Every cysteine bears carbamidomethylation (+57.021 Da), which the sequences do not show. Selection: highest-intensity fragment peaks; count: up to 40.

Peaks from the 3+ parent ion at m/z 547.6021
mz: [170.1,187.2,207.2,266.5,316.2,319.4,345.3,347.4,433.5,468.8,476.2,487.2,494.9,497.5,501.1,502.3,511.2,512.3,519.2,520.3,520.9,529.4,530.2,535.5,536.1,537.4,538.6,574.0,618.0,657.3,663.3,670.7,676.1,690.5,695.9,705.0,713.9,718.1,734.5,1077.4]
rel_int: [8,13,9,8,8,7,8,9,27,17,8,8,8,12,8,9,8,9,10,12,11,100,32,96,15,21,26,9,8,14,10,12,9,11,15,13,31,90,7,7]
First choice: DVTEYLWSTLNSGR (confidence 0.90)
Error: +0.2 ppm
Bond coverage: 5 of 13
Neutral mass: 1639.784 Da
Peak annotations:
713.9	y12²⁺
187.2	a2
497.5	b8²⁺
663.3	y11²⁺
316.2	b3
1077.4	b9-H2O
734.5	y7
319.4	y3

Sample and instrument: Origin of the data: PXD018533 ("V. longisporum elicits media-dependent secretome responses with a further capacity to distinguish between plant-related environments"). Taxon: Verticillium longisporum. Sample details: strain: Vl43; material: culture supernatant (exoproteome); medium: simulated xylem medium; time: 4 days in test medium after 4 days pre-culture. Proteins were proteolysed with trypsin. Note that the data were acquired on LTQ Orbitrap Velos with CID fragmentation. Fragment masses are of low resolution, good to about 0.5 m/z.